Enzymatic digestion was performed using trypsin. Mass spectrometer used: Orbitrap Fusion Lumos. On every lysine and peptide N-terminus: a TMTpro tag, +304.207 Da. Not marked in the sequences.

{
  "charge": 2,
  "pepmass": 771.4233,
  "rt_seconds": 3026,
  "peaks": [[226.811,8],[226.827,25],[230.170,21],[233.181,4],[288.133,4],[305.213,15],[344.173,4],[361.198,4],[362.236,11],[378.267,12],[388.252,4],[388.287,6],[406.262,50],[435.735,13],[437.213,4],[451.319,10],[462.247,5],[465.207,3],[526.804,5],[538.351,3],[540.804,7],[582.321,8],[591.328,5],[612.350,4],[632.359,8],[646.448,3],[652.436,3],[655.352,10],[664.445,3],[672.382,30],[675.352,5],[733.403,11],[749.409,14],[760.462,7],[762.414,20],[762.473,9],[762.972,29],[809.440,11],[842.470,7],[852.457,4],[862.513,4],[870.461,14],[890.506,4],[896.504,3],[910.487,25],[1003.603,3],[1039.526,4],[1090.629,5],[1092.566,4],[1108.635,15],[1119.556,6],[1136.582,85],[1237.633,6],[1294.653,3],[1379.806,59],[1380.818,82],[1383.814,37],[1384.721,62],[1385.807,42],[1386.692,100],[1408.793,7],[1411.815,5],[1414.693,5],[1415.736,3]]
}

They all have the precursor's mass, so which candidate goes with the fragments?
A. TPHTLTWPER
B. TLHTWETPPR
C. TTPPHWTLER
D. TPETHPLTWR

TPETHPLTWR (D).

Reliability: 0.99
Fragment annotation:
361.198,y2
462.247,y3
672.382,y5
809.440,y6
910.487,y7
1039.526,y8
1136.582,y9
406.262,b1
632.359,b3
733.403,b4
870.461,b5
435.735,b5++
540.804,b7++
591.328,b8++
344.173,y2-NH3
655.352,y5-NH3
1119.556,y9-NH3
852.457,b5-H2O
582.321,b8-H2O++
378.267,a1
842.470,a5
762.414,precursor-H2O++
465.207,int(PETH)
305.213,cleaved tag